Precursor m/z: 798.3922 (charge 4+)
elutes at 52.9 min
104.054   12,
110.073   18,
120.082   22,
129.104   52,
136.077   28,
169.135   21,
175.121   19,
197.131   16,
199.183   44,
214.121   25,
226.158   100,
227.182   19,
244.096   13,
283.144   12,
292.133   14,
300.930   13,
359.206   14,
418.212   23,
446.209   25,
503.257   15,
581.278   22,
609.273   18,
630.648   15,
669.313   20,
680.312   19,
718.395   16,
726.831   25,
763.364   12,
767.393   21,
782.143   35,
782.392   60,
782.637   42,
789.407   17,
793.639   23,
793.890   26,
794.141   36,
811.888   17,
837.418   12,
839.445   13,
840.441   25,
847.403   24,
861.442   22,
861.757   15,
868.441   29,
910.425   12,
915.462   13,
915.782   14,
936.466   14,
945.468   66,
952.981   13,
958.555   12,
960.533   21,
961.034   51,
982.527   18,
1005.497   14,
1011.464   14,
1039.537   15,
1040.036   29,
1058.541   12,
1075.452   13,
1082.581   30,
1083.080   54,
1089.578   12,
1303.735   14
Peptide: KNGYYATFMPKPVAGIN(+0.98)GSGMHTNMSLFR
ID confidence: fairly high, 90%
Molecular formula: C142H216N38O40S3; Monoisotopic mass: 3189.5198 Da; Mass error: +6.2 ppm; Intensity explained: 34%; Bond coverage: 9 of 28; Precursor neutral mass: 3189.540 Da; Residues the ladder does not order: K1-K11, P12-V13, G15-I16, G18-M21, N24-F28
Matched peaks: {"175.121": "y1", "767.393": "y6", "868.441": "y7", "1005.497": "y8", "503.257": "y8^2", "669.313": "y12^2", "726.831": "y13^2", "811.888": "y15^2", "847.403": "y16^2", "945.468": "y18^2", "630.648": "y18^3", "936.466": "y18-H2O^2", "283.144": "b3-NH3", "446.209": "b4-NH3", "609.273": "b5-NH3", "680.312": "b6-NH3", "861.442": "b16-NH3^2", "793.890": "precursor-H2O^4", "794.141": "precursor-NH3^4", "104.054": "immonium M", "110.073": "immonium H", "120.082": "immonium F", "136.077": "immonium Y"}

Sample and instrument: Experimental condition: material: bacterial cells; medium: meat simulation medium; time: exponential growth phase. The protease used was trypsin. Acquisition: HCD on Q Exactive HF-X.